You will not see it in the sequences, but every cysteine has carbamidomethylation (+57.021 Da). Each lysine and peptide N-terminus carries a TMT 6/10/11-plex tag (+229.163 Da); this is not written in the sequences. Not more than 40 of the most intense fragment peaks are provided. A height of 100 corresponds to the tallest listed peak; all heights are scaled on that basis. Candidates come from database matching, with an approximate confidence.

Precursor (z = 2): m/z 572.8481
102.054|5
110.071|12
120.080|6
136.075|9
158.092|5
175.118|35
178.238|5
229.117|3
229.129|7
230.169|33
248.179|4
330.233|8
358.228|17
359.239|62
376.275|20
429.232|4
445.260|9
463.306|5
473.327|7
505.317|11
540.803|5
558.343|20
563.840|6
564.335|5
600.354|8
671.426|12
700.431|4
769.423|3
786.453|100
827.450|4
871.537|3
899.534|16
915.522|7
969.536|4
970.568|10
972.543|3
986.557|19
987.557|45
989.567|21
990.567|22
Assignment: QSLLDLAR (prob. 0.70); or QSILDLAR (prob. 0.30)
Neutral mass: 1143.682 Da
Peaks accounted for for the first candidate:
102.054|5 "n/a"
110.071|12 "n/a"
120.080|6 "n/a"
136.075|9 "n/a"
158.092|5 "y1-NH3"
175.118|35 "y1"
178.238|5 "n/a"
229.117|3 "internal LD"
229.129|7 "y2-NH3"
230.169|33 "intact tag"
248.179|4 "n/a"
330.233|8 "a1"
358.228|17 "b1"
359.239|62 "y3"
376.275|20 "n/a"
429.232|4 "internal SLLD"
445.260|9 "b2"
463.306|5 "n/a"
473.327|7 "n/a"
505.317|11 "n/a"
540.803|5 "n/a"
558.343|20 "b3"
563.840|6 "parent-H2O^2"
564.335|5 "parent-NH3^2"
600.354|8 "n/a"
671.426|12 "b4"
700.431|4 "y6"
769.423|3 "b5-NH3"
786.453|100 "b5"
827.450|4 "n/a"
871.537|3 "a6"
899.534|16 "b6"
915.522|7 "n/a"
969.536|4 "n/a"
970.568|10 "b7"
972.543|3 "n/a"
986.557|19 "n/a"
987.557|45 "n/a"
989.567|21 "n/a"
990.567|22 "n/a"

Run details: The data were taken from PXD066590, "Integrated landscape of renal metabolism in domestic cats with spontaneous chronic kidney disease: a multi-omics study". The sample was obtained from Felis catus. Protein cleavage by trypsin. Acquisition instrument: Orbitrap Fusion Lumos.